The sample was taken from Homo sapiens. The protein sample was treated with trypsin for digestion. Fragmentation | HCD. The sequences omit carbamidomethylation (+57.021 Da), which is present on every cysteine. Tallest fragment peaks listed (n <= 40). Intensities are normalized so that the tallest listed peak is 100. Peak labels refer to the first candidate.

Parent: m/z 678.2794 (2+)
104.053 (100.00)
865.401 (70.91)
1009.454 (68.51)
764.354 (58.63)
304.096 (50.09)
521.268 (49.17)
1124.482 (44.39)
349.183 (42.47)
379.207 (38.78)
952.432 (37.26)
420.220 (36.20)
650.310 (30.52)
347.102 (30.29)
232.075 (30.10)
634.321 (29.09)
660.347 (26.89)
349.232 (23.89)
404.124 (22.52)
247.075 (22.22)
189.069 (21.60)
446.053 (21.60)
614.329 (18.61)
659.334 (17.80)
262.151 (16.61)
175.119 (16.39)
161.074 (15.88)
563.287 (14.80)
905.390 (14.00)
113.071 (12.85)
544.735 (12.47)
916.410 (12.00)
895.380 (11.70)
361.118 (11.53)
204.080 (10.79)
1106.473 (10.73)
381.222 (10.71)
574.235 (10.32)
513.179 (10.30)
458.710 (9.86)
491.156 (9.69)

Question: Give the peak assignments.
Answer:
104.053: immonium M
175.119: y1
204.080: a2
232.075: b2
247.075: MD internal
262.151: y2
304.096: MDG internal
347.102: b3
349.183: y3
404.124: b4
420.220: y4
491.156: b5
521.268: y5
650.310: y6
764.354: y7
865.401: y8
952.432: y9
1009.454: y10
1106.473: y11-H2O
1124.482: y11

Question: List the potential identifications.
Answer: (carb)-GMDGSTNETASSR, 0.99

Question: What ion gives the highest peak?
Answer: m/z 104.053 is assigned as immonium M, that is, the immonium ion of methionine.